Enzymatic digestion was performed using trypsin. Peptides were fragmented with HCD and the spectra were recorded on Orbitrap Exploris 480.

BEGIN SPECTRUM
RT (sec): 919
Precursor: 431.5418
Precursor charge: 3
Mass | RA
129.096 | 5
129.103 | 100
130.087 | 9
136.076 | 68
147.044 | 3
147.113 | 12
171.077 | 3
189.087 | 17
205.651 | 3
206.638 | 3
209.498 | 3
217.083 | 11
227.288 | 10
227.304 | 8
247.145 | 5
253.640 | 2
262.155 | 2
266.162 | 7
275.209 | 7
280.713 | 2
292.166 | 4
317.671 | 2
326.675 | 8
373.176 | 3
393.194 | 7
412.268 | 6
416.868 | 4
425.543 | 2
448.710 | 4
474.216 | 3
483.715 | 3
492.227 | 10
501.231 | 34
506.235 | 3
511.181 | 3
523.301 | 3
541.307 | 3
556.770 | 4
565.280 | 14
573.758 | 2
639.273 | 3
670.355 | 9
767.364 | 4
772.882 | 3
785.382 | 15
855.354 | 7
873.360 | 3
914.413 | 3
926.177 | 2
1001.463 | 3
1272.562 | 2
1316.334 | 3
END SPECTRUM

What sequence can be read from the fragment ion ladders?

The neutral mass calculated from the precursor m/z 431.5418 and charge 3+ is 1291.604 Da.

Series: y; read from: C-terminus; start: water plus a proton (19.018):
y1 147.113: +128.095 = K
y2 275.209: +128.096 = K
y3 412.268: +137.059 = H
y4 541.307: +129.039 = E
y5 670.355: +129.048 = E
y6 785.382: +115.027 = D
y8 1001.463: +216.081 = a gap that may be D + T, or E + S (this step gives no order)
From the final y ion to the full peptide (MH+): 291.15 = a gap that may be K + Y (this step gives no order)

Result: (291.15 Da)(216.081 Da)DEEHKK, incomplete where a mass is shown.

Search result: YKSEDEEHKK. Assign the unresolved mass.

The gap of 291.15 is YK, calculated 291.158.
The gap of 216.081 is SE, calculated 216.075.
Peptide mass: 1291.604 Da (calculated).

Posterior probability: 0.99
Labelled peaks: 129.103 is y1-H2O, 136.076 is immonium Y, 501.231 is y8^2+, 189.087 is internal SE-CO, 785.382 is y6, 565.280 is y9^2+, 147.113 is y1, 217.083 is internal SE, 492.227 is y8-H2O^2+, 130.087 is y1-NH3, 670.355 is y5, 326.675 is y5-H2O^2+, 266.162 is internal HK, 275.209 is y2, 393.194 is y6^2+, 412.268 is y3, 292.166 is b2, 448.710 is y7-H2O^2+, 556.770 is y9-NH3^2+, 767.364 is y6-H2O, 523.301 is y4-H2O, 541.307 is y4, 1001.463 is y8, 511.181 is internal DEEH, 206.638 is y3^2+, 425.543 is prec-H2O^3+, 573.758 is b9^2+, 262.155 is y4-H2O^2+